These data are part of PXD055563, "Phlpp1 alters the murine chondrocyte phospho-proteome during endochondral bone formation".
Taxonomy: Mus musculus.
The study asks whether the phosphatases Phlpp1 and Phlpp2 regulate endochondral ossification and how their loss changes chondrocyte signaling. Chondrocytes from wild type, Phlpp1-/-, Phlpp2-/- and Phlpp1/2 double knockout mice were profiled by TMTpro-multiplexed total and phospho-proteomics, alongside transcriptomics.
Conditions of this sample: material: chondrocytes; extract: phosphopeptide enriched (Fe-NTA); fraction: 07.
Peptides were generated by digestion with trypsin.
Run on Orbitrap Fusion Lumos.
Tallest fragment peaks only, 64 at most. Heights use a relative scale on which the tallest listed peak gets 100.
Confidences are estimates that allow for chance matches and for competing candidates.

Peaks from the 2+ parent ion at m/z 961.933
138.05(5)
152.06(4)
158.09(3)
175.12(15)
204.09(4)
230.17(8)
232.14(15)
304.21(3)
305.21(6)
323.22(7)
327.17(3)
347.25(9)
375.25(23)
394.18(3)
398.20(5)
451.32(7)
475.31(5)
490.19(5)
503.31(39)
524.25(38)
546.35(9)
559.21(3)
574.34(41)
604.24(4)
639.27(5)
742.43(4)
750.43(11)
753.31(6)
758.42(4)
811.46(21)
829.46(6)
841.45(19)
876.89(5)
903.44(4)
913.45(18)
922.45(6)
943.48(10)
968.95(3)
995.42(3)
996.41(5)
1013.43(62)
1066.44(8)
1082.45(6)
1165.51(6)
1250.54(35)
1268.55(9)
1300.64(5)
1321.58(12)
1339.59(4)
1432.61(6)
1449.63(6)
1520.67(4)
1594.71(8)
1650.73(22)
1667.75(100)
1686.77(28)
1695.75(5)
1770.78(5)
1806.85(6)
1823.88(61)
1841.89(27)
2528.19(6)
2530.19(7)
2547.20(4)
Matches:
1) [+304.2071]-AQAPAS[+79.9663]PYNDYEGR	99%
Share of listed intensity explained: 26%
Backbone bonds with an ion: 6 of 13
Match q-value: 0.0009
Protein match: Retinoic acid-induced protein 3 (Gprc5a, Q8BHL4)
Location: 339-352
Organism: Mus musculus
Peak labels:
ion	m/z
y1-NH3	158.09
y1	175.12
y2	232.14
tag ion	305.21
int PYND	490.19
y4	524.25
y5	639.27
y6	753.31
y8-H2O	995.42
y8-NH3	996.41
y8	1013.43
y9-H3PO4	1082.45
y11-H3PO4	1250.54
y12-H3PO4	1321.58
y13-H3PO4	1449.63